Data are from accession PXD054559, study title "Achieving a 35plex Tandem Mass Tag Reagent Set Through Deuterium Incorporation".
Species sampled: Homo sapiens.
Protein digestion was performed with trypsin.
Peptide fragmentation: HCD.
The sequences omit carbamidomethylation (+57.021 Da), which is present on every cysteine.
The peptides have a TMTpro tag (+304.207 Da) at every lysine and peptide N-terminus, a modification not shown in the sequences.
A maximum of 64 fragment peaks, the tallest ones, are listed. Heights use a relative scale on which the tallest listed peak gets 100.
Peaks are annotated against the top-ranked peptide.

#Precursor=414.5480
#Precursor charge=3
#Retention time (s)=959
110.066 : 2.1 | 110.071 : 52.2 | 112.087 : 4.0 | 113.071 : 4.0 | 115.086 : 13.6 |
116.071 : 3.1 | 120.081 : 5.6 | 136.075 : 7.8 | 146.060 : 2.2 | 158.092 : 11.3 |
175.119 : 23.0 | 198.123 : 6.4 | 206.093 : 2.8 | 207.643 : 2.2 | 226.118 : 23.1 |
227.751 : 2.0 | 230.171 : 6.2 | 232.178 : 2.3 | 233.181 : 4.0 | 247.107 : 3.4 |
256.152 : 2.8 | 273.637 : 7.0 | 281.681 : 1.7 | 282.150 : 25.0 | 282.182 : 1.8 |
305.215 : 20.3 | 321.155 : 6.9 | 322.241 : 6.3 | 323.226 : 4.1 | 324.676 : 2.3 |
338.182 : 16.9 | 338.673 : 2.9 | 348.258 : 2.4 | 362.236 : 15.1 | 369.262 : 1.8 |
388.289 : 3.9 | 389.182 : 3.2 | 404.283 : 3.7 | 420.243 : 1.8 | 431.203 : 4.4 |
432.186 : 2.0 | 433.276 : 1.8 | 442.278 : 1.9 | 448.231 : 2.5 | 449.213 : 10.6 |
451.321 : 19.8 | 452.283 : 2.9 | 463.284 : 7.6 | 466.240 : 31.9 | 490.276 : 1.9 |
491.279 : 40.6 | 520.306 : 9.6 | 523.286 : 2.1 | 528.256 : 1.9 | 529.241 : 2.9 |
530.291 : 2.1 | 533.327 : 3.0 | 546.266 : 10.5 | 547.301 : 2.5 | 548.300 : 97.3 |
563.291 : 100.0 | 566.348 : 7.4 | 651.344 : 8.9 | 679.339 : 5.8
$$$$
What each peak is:
| m/z | ion |
|---|---|
| 175.119 | y1 |
| 338.182 | y2 |
| 466.240 | y3 |
| 563.291 | y4 |
| 282.150 | y4++ |
| 362.236 | b1 |
| 491.279 | b2 |
| 548.300 | b3 |
| 679.339 | b4 |
| 158.092 | y1-NH3 |
| 321.155 | y2-NH3 |
| 448.231 | y3-H2O |
| 449.213 | y3-NH3 |
| 546.266 | y4-NH3 |
| 273.637 | y4-NH3++ |
| 432.186 | y7-NH3++ |
| 530.291 | b3-H2O |
| 463.284 | a2 |
| 520.306 | a3 |
| 651.344 | a4 |
| 198.123 | internal PQ-CO |
| 226.118 | internal PQ |
| 389.182 | internal PQY |
| 112.087 | immonium R-NH3 |
| 136.075 | immonium Y |
| 305.215 | cleaved tag |
Best candidate: GEGMPQYR
Certainty: 0.99
Mods: only the fixed ones
Chemical formula: C47[13C]7H85N13[15N]2O16S
Share of listed intensity explained: 72%
Bond coverage: 7 of 7
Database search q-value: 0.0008
Source protein: DnaJ homolog subfamily A member 2 (DNAJA2, O60884)
Position in protein: 314-321
Neutral mass: 1240.622 Da
Residues whose order the peaks leave open: none